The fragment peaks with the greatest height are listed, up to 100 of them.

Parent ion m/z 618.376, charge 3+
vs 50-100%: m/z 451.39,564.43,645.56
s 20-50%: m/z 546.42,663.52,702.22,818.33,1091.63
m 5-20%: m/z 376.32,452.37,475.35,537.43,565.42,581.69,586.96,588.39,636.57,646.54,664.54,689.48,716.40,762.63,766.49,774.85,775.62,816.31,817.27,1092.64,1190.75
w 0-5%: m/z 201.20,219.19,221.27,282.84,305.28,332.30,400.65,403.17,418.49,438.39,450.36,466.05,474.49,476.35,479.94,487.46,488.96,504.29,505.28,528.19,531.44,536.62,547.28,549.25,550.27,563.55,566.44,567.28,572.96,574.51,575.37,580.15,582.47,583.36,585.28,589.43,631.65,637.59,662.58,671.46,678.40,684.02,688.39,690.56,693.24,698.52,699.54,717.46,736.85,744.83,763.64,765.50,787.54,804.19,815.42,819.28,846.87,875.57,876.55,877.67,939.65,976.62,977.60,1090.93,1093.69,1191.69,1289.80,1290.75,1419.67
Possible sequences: {"(+304.21)-AVLTEGTDVVIK(+304.21)": "99%"}
PTMs: an iTRAQ 8-plex tag on the N-terminus and an iTRAQ 8-plex tag on K12; Calculated monoisotopic mass: 1852.1131 Da; Intensity explained: 74%; Cleavages seen: 10 of 11; Protein: Isoleucine--tRNA ligase, mitochondrial (Iars2, A0A0G2K261)
Explained peaks: 282.84 is y2^2+; 376.32 is b1; 451.39 is y1; 452.37 is y1 13C; 475.35 is b2; 476.35 is b2 13C; 479.94 is b7-H2O^2+; 488.96 is b7^2+; 537.43 is b8-H2O^2+; 546.42 is b8^2+ or y2-H2O; 564.43 is y2; 565.42 is y2 13C; 586.96 is b9-H2O^2+; 588.39 is b3; 589.43 is b3 13C; 636.57 is b10-H2O^2+; 645.56 is b10^2+; 663.52 is y3; 664.54 is y3 13C; 671.46 is b4-H2O; 689.48 is b4; 690.56 is b4 13C; 702.22 is b11^2+; 762.63 is y4; 763.64 is y4 13C; 875.57 is b6; 876.55 is b6 13C; 976.62 is b7; 977.60 is b7 13C; 1091.63 is b8; 1092.64 is b8 13C; 1190.75 is b9; 1191.69 is b9 13C; 1289.80 is b10; 1290.75 is b10 13C

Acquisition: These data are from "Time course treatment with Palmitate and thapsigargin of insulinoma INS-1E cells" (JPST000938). The sample under study is from Rattus rattus. Sample conditions: material: INS-1E insulinoma cells; strain: INS-1E. Digestion was done with trypsin. These are CID spectra acquired on LTQ Orbitrap Velos. Fragment tolerance: 0.5 m/z.